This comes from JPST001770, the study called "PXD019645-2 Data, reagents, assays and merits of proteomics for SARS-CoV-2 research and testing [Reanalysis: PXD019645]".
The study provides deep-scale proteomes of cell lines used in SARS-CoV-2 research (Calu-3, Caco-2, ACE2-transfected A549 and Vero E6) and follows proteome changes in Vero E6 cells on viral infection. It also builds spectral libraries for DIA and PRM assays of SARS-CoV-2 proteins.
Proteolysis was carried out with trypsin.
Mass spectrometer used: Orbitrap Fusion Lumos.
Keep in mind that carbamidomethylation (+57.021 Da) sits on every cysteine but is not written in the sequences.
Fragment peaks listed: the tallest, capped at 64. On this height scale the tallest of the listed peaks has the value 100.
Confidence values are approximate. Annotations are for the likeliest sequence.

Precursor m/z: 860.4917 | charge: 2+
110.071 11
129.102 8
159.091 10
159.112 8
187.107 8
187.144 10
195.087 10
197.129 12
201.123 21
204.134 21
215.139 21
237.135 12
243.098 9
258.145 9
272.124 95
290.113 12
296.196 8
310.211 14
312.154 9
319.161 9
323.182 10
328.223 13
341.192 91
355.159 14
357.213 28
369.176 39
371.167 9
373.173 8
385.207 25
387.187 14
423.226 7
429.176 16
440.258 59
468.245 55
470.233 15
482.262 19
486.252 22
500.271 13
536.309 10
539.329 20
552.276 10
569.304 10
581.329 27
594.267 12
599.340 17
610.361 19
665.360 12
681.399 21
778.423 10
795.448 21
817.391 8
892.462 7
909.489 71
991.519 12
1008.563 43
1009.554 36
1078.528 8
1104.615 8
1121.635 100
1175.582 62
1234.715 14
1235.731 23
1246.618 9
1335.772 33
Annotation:
Imm-H 110.071
a2 129.102
y2-NH3 187.107
internal IT-CO 187.144
internal HG 195.087
internal IT-H2O 197.129
y2 204.134
internal IT 215.139
internal VH 237.135
b3 272.124
internal ITI-H2O 310.211
y3-H2O 323.182
internal ITI 328.223
y3 341.192
a4 357.213
internal NNAA 371.167
b4 385.207
internal GDIT 387.187
y4 440.258
b5-H2O 468.245
b5 486.252
y5 539.329
b6-H2O 581.329
b6 599.340
y6 610.361
y7 681.399
y8-NH3 778.423
y8 795.448
y9-NH3 892.462
y9 909.489
y10-NH3 991.519
y10 1008.563
y11-NH3 1104.615
y11 1121.635
y12 1234.715
y13 1335.772
Suggested sequence: VGDITILVNNAAVVHGK [99%]
Mods: none
Elemental formula: C76H130N22O23
Calculated monoisotopic mass: 1718.9679 Da
Error: +0.5 ppm
Explained intensity: 70%
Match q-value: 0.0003